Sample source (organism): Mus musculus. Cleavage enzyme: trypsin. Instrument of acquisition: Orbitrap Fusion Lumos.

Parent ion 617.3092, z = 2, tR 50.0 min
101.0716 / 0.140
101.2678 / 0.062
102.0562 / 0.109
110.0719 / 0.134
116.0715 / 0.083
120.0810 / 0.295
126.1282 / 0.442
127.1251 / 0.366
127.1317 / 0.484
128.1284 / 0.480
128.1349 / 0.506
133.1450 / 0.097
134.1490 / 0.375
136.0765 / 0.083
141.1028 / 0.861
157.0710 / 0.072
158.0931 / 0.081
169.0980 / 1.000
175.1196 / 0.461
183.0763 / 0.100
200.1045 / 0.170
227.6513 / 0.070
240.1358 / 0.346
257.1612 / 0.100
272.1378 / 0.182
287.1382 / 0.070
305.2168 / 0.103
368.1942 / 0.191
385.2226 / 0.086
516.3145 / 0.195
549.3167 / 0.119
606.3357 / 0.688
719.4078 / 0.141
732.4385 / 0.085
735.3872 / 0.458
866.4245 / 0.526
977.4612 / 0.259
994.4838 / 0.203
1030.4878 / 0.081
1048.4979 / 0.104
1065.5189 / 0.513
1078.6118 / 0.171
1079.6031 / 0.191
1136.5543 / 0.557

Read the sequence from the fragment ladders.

A neutral mass of 1232.604 Da follows from the precursor at m/z 617.3092 with charge 2+.

The y ladder begins at 19.018 (water plus a proton) and is read from the C-terminus:
y1 175.1196: +156.1018 = R
y? 549.3167: +374.1971 = a gap of unknown composition
y? 606.3357: +57.0190 = G
y? 735.3872: +129.0515 = E
y? 866.4245: +131.0373 = M
y? 994.4838: +128.0593 = Q
y? 1065.5189: +71.0351 = A
y? 1136.5543: +71.0354 = A
The last y ion falls 97.06 short of MH+, which corresponds to P

b ladder, read from the N-terminal end, beginning with a proton (1.007):
b2 169.0980: +168.0907 = a gap that may be A + P (this step gives no order)
b3 240.1358: +71.0378 = A
b4 368.1942: +128.0584 = Q

Putting the steps together: PAAQMEG[gap 374.1971]R. This is not a full sequence.

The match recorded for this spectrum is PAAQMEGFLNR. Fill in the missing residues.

FLN accounts for the 374.1971 gap (calc. 374.195).
Calculated mass 1232.597 Da; observed 1232.604 Da.

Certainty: 99%
Ion assignments: imm. Q at 101.0716; imm. E at 102.0562; imm. F at 120.0810; a2 at 141.1028; y1-NH3 at 158.0931; b2 at 169.0980; y1 at 175.1196; int. AQ at 200.1045; b3 at 240.1358; y2-NH3 at 272.1378; b4 at 368.1942; y3-NH3 at 385.2226; y4 at 549.3167; y5 at 606.3357; y6 at 735.3872; y7 at 866.4245; y8-NH3 at 977.4612; y8 at 994.4838; y9-NH3 at 1048.4979; y9 at 1065.5189; y10 at 1136.5543